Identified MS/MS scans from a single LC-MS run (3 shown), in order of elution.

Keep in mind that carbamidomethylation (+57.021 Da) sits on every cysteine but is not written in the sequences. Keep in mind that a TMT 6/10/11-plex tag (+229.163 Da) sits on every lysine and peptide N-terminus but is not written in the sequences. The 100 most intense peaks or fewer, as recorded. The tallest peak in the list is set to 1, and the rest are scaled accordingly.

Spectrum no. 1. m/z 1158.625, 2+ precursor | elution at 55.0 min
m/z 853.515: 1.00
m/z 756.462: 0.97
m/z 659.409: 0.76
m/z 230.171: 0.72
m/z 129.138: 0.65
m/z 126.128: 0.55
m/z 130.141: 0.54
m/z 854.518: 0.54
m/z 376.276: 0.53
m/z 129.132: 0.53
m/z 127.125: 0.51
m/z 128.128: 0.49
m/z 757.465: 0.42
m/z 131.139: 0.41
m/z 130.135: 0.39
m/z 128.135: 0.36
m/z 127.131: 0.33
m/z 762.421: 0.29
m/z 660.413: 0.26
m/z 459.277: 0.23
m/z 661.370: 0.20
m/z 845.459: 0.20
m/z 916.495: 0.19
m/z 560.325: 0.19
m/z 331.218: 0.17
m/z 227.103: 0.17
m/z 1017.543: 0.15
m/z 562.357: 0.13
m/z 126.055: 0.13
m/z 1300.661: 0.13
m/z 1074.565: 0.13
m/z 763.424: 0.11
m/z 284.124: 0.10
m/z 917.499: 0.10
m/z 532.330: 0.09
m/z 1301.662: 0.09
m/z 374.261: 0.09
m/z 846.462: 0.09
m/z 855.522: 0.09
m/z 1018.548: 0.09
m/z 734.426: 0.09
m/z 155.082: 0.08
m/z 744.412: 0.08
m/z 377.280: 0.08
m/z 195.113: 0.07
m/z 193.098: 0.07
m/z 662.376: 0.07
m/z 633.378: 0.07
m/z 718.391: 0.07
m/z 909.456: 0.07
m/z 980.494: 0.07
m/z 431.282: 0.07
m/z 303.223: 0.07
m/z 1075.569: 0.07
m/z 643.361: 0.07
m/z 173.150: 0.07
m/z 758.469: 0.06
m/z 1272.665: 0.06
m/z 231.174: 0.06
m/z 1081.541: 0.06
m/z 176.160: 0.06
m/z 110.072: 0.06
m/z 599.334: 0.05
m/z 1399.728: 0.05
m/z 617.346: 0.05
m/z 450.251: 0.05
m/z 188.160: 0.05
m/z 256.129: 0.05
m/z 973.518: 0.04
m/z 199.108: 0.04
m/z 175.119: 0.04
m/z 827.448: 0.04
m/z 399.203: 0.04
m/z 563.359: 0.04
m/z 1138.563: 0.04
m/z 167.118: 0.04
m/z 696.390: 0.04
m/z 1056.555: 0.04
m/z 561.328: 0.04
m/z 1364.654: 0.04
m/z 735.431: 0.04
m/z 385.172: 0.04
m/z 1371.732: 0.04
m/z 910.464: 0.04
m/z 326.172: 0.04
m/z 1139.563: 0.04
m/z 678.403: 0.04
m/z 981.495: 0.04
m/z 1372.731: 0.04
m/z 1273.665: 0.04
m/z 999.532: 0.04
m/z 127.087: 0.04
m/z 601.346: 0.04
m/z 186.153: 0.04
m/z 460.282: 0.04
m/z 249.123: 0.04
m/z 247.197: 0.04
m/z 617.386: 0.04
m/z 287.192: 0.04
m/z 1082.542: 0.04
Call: TQTTTM(ox)ATGPEVPPPWK [99%]
Protein match: Titin (Ttn, A2ASS6) | Protein positions: 329-345
Matched peaks:
m/z 126.13: reporter
m/z 127.09: internal GP-CO
m/z 127.13: reporter
m/z 127.13: reporter
m/z 128.13: reporter
m/z 128.14: reporter
m/z 129.13: reporter
m/z 129.14: reporter
m/z 130.14: reporter
m/z 130.14: reporter
m/z 131.14: reporter
m/z 155.08: internal GP
m/z 167.12: internal PP-CO
m/z 195.11: internal PP
m/z 199.11: internal PE-CO
m/z 227.10: internal PE
m/z 230.17: whole tag
m/z 231.17: whole tag+i
m/z 256.13: internal TGP
m/z 284.12: internal GPE
m/z 303.22: a1
m/z 326.17: internal PEV
m/z 331.22: b1
m/z 376.28: y1
m/z 377.28: y1+i
m/z 385.17: internal TGPE
m/z 431.28: a2
m/z 459.28: b2
m/z 460.28: b2+i
m/z 532.33: a3
m/z 560.33: b3
m/z 561.33: b3+i
m/z 562.36: y2
m/z 563.36: y2+i
m/z 633.38: a4
m/z 643.36: b4-H2O
m/z 659.41: y3
m/z 660.41: y3+i
m/z 661.37: b4
m/z 662.38: b4+i
m/z 734.43: a5
m/z 735.43: a5+i
m/z 744.41: b5-H2O
m/z 756.46: y4
m/z 757.47: y4+i
m/z 758.47: y4+2i
m/z 762.42: b5
m/z 763.42: b5+i
m/z 845.46: b6-CH4SO
m/z 846.46: b6-CH4SO+i
m/z 853.52: y5
m/z 854.52: y5+i
m/z 855.52: y5+2i
m/z 909.46: b6
m/z 910.46: b6+i
m/z 916.50: b7-CH4SO
m/z 917.50: b7-CH4SO+i
m/z 980.49: b7
m/z 981.50: b7+i
m/z 1017.54: b8-CH4SO
m/z 1018.55: b8-CH4SO+i
m/z 1074.57: b9-CH4SO
m/z 1075.57: b9-CH4SO+i
m/z 1081.54: b8
m/z 1082.54: b8+i
m/z 1138.56: b9
m/z 1139.56: b9+i
m/z 1300.66: b11-CH4SO
m/z 1301.66: b11-CH4SO+i
m/z 1364.65: b11
m/z 1399.73: b12-CH4SO

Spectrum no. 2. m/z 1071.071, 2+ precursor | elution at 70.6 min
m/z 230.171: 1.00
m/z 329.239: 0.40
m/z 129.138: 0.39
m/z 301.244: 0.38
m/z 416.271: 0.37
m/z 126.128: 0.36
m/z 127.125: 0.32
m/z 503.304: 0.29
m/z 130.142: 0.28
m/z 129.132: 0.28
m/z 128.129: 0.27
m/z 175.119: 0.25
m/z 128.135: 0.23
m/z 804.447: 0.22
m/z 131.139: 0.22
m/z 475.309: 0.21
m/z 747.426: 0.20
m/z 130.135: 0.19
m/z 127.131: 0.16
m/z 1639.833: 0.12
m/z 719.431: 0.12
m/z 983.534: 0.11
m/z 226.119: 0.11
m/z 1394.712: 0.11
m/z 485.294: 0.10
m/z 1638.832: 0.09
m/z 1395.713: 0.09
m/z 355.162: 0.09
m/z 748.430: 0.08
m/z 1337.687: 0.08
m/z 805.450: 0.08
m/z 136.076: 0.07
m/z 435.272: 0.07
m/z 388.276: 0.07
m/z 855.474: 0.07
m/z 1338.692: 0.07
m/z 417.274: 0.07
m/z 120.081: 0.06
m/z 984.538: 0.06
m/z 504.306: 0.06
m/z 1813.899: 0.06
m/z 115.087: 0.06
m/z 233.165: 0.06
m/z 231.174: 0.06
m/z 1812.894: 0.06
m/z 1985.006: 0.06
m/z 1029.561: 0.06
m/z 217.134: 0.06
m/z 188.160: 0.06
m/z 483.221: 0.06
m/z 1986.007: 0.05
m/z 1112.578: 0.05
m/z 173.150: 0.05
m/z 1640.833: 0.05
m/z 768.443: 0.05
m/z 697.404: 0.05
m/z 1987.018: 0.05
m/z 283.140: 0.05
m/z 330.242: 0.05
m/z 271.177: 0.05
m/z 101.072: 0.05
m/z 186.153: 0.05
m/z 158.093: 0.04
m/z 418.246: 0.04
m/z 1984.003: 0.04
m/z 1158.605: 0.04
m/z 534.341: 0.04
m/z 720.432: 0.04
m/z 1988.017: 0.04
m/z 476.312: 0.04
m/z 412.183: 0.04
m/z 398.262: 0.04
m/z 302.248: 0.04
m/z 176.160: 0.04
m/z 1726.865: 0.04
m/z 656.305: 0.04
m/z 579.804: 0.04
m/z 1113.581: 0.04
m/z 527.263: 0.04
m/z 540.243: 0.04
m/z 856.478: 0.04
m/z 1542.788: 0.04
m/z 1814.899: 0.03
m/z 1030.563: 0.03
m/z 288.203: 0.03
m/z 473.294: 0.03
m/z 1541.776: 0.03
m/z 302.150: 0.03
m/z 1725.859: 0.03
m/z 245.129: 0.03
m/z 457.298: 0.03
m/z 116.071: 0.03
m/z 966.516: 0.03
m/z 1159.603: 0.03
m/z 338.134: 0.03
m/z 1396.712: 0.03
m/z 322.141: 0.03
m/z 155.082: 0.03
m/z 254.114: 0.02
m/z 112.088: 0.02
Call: VSSPFGPQEQSAYVFIR [99%]
Protein match: Myomesin-3 (Myom3, A2ABU4) | Protein positions: 348-364
Matched peaks:
m/z 101.07: Q immonium
m/z 112.09: R-NH3 immonium
m/z 120.08: F immonium
m/z 126.13: reporter
m/z 127.13: reporter
m/z 127.13: reporter
m/z 128.13: reporter
m/z 128.14: reporter
m/z 129.13: reporter
m/z 129.14: reporter
m/z 130.14: reporter
m/z 130.14: reporter
m/z 131.14: reporter
m/z 136.08: Y immonium
m/z 155.08: internal GP
m/z 158.09: y1-NH3
m/z 175.12: y1
m/z 217.13: internal PF-CO
m/z 226.12: internal PQ
m/z 230.17: whole tag
m/z 231.17: whole tag+i
m/z 245.13: internal PF
m/z 271.18: y2-NH3
m/z 283.14: internal GPQ
m/z 288.20: y2
m/z 301.24: a1
m/z 302.15: internal PFG
m/z 302.25: a1+i
m/z 322.14: internal SAY
m/z 329.24: b1
m/z 330.24: b1+i
m/z 355.16: internal PQE
m/z 388.28: a2
m/z 398.26: b2-H2O
m/z 412.18: internal GPQE
m/z 416.27: b2
m/z 417.27: b2+i
m/z 418.25: y3-NH3
m/z 435.27: y3
m/z 475.31: a3
m/z 476.31: a3+i
m/z 483.22: internal PQEQ
m/z 485.29: b3-H2O
m/z 503.30: b3
m/z 504.31: b3+i
m/z 527.26: internal PFGPQ
m/z 534.34: y4
m/z 656.31: internal PFGPQE
m/z 697.40: y5
m/z 719.43: a5
m/z 720.43: a5+i
m/z 747.43: b5
m/z 748.43: b5+i
m/z 768.44: y6
m/z 804.45: b6
m/z 805.45: b6+i
m/z 855.47: y7
m/z 856.48: y7+i
m/z 966.52: y8-NH3
m/z 983.53: y8
m/z 984.54: y8+i
m/z 1029.56: b8
m/z 1030.56: b8+i
m/z 1112.58: y9
m/z 1113.58: y9+i
m/z 1158.61: b9
m/z 1159.60: b9+i
m/z 1337.69: y11
m/z 1338.69: y11+i
m/z 1394.71: y12
m/z 1395.71: y12+i
m/z 1396.71: y12+2i
m/z 1541.78: y13
m/z 1542.79: y13+i
m/z 1638.83: y14
m/z 1639.83: y14+i
m/z 1640.83: y14+2i
m/z 1725.86: y15
m/z 1726.87: y15+i
m/z 1812.89: y16
m/z 1813.90: y16+i
m/z 1814.90: y16+2i

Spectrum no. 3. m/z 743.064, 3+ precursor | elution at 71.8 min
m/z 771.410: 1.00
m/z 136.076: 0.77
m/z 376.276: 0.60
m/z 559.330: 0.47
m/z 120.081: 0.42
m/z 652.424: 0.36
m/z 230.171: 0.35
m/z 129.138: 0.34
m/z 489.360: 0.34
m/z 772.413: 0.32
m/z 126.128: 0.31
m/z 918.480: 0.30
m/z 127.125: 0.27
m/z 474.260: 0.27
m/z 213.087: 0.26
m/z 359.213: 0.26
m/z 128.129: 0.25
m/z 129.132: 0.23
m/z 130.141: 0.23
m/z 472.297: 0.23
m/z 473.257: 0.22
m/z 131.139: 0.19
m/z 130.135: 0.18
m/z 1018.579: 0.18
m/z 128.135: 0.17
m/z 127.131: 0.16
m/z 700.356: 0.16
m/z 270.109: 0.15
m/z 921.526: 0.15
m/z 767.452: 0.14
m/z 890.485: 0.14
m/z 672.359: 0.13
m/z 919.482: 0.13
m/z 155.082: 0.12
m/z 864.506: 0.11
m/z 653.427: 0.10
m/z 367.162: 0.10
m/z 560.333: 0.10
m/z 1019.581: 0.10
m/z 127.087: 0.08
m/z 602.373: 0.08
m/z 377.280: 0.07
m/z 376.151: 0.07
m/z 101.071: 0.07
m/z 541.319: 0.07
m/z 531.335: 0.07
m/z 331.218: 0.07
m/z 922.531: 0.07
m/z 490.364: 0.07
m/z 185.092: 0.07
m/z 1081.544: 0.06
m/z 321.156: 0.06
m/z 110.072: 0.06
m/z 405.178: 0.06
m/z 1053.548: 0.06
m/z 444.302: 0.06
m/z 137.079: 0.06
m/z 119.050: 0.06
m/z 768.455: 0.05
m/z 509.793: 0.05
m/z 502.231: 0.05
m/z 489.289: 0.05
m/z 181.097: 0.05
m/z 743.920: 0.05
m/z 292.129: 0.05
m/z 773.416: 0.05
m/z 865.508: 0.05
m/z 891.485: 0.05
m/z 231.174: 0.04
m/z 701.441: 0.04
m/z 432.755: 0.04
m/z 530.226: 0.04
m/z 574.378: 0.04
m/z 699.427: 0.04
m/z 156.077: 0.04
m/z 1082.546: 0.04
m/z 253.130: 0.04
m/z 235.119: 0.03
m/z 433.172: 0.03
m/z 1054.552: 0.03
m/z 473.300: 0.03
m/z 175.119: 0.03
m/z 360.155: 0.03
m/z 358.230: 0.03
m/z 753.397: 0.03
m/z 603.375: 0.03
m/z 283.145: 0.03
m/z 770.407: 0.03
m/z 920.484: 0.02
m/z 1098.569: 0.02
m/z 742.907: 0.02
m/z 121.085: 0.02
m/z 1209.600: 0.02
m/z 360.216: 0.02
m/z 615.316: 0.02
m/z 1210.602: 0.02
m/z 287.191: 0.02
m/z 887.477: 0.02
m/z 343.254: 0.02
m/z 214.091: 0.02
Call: ELSPDFYQPGPDYIK [99%]
Protein match: Junctophilin-1 (Jph1, Q9ET80) | Protein positions: 411-425
Matched peaks:
m/z 101.07: Q immonium
m/z 120.08: F immonium
m/z 121.09: F immonium+i
m/z 126.13: reporter
m/z 127.09: internal PG-CO
m/z 127.13: reporter
m/z 127.13: reporter
m/z 128.13: reporter
m/z 128.14: reporter
m/z 129.13: reporter
m/z 129.14: reporter
m/z 130.14: reporter
m/z 130.14: reporter
m/z 131.14: reporter
m/z 136.08: Y immonium
m/z 137.08: Y immonium+i
m/z 155.08: internal PG
m/z 185.09: internal SP
m/z 213.09: internal PD
m/z 214.09: internal PD+i
m/z 230.17: whole tag
m/z 231.17: whole tag+i
m/z 270.11: internal GPD
m/z 292.13: internal YQ
m/z 331.22: a1
m/z 359.21: b1
m/z 360.16: internal PDF
m/z 360.22: b1+i
m/z 367.16: internal PGPD
m/z 376.15: internal PDY
m/z 376.28: y1
m/z 377.28: y1+i
m/z 432.76: y5²⁺
m/z 433.17: internal GPDY
m/z 444.30: a2
m/z 472.30: b2
m/z 473.30: b2+i
m/z 489.36: y2
m/z 490.36: y2+i
m/z 509.79: y7²⁺
m/z 530.23: internal PGPDY
m/z 531.34: a3
m/z 541.32: b3-H2O
m/z 559.33: b3
m/z 560.33: b3+i
m/z 652.42: y3
m/z 653.43: y3+i
m/z 753.40: b5-H2O
m/z 767.45: y4
m/z 768.46: y4+i
m/z 771.41: b5
m/z 772.41: b5+i
m/z 773.42: b5+2i
m/z 864.51: y5
m/z 865.51: y5+i
m/z 890.49: a6
m/z 891.49: a6+i
m/z 918.48: b6
m/z 919.48: b6+i
m/z 920.48: b6+2i
m/z 921.53: y6
m/z 922.53: y6+i
m/z 1018.58: y7
m/z 1019.58: y7+i
m/z 1053.55: a7
m/z 1054.55: a7+i
m/z 1081.54: b7
m/z 1082.55: b7+i
m/z 1209.60: b8
m/z 1210.60: b8+i

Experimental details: Sample from Mus musculus. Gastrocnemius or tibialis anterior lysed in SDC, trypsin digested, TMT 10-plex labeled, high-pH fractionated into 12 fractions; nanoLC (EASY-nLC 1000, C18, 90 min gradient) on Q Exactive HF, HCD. Recorded for this sample: material: skeletal muscle. Proteins were digested with trypsin. Source instrument: Q Exactive HF.